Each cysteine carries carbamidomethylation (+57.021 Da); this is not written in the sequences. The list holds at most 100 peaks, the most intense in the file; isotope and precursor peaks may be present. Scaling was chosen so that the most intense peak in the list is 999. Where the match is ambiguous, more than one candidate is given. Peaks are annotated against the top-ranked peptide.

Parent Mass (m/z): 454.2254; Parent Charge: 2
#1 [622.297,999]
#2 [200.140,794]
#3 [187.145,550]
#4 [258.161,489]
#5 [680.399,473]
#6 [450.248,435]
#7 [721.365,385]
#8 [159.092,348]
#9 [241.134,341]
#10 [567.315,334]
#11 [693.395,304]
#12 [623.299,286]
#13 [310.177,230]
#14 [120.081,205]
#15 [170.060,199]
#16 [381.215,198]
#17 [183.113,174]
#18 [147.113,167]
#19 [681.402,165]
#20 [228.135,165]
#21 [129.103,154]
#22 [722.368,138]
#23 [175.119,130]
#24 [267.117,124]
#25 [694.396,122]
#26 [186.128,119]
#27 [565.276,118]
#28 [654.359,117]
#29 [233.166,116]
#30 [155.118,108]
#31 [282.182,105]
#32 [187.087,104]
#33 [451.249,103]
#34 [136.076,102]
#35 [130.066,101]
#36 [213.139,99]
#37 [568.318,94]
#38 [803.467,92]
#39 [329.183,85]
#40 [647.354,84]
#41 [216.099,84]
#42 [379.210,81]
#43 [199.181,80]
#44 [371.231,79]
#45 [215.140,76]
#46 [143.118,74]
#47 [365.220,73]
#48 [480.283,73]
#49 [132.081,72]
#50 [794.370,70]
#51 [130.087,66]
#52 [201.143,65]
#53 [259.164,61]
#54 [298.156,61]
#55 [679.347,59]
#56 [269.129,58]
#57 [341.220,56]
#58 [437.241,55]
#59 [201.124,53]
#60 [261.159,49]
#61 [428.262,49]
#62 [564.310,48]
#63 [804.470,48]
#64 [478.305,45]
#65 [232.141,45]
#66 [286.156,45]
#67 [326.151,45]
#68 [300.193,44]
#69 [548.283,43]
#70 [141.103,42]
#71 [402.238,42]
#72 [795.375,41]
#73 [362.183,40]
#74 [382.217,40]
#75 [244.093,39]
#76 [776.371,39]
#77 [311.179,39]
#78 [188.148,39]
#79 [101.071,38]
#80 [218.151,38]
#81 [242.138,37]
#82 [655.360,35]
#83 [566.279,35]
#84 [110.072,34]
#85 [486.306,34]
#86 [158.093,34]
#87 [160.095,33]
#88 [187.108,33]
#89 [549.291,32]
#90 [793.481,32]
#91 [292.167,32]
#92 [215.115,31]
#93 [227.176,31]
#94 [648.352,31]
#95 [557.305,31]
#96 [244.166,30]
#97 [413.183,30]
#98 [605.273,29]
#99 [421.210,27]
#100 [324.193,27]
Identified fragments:
mz,ion
120.081,F immonium
158.093,y1-NH3
159.092,W immonium
160.095,W immonium M+1
175.119,y1
215.115,y2-NH3
232.141,y2
244.093,GDA internal
258.161,a2
259.164,a2 M+1
286.156,b2
362.183,y3-NH3
379.210,y3
450.248,y4
451.249,y4 M+1
565.276,y5
566.279,y5 M+1
605.273,y6-NH3
622.297,y6
623.299,y6 M+1
721.365,y7
722.368,y7 M+1
Best hit: WVGDAFGR (confidence 99%)
Modified residues: none; Molecular formula: C42H58N12O11; Cleavages seen: 7 of 7; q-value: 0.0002; From protein: H(+)/Cl(-) exchange transporter 3 (CLCN3, P51790); Protein positions: 619-626; Precursor neutral mass: 906.436 Da; Residues the ladder does not order: none

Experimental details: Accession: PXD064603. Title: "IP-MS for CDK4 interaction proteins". The analysed material came from Homo sapiens. Sample conditions: strain: HEK-293T; material: cells; genotype: Flag empty vector; treatment: anti-Flag immunoprecipitation; time: 48 h after transfection; extract: Flag M2-agarose pull-down, SDS-PAGE. Protein digestion was performed with trypsin. Instrument = Orbitrap Fusion Lumos; fragmentation = HCD.